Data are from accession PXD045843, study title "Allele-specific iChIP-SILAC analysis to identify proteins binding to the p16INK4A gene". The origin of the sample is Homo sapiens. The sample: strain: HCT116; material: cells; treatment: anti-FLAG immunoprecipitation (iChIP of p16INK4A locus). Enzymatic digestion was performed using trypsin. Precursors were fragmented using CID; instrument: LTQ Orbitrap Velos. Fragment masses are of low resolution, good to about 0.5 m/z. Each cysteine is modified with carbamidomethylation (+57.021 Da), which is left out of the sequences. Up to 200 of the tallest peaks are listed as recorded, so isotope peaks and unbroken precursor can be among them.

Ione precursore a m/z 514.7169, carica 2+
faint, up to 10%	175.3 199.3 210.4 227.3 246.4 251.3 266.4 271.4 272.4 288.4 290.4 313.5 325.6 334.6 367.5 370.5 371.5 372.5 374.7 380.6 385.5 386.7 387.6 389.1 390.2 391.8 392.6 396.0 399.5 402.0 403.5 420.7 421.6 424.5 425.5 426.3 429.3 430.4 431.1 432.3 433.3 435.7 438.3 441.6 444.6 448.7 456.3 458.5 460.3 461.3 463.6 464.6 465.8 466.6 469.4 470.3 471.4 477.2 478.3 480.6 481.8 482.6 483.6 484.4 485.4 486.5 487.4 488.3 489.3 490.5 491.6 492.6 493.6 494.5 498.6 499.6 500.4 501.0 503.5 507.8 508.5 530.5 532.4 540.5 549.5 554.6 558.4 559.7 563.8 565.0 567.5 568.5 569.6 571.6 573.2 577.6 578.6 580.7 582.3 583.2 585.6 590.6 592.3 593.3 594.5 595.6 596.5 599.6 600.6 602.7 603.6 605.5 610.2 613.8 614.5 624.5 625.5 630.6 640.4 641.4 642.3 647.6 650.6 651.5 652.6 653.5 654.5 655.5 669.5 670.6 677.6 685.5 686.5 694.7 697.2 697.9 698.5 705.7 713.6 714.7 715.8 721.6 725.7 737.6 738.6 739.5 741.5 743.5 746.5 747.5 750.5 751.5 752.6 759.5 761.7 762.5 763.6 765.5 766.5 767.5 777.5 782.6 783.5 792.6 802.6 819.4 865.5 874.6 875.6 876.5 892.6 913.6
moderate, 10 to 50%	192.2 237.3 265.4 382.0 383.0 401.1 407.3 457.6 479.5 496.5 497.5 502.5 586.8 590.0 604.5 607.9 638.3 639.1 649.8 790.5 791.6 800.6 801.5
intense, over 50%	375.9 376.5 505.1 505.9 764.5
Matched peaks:
y2-H2O: 192.2
y2: 210.4
a2: 237.3
b2: 265.4
y6++: 383.0
b3-H2O: 407.3
y7++: 433.3
y5: 604.5
y5 M+1: 605.5
y6: 764.5
y6 M+1: 765.5
b6: 819.4
y7: 865.5
Interpretation: YTCSFCGK(+6.02)
Probability correct: 0.85
Next best: none
Modifications: a heavy SILAC label on K8 | Elemental formula: C37[13C]6H63N11O14S2 | Precursor mass error: -0.6 ppm | Bonds covered: 4 of 7 | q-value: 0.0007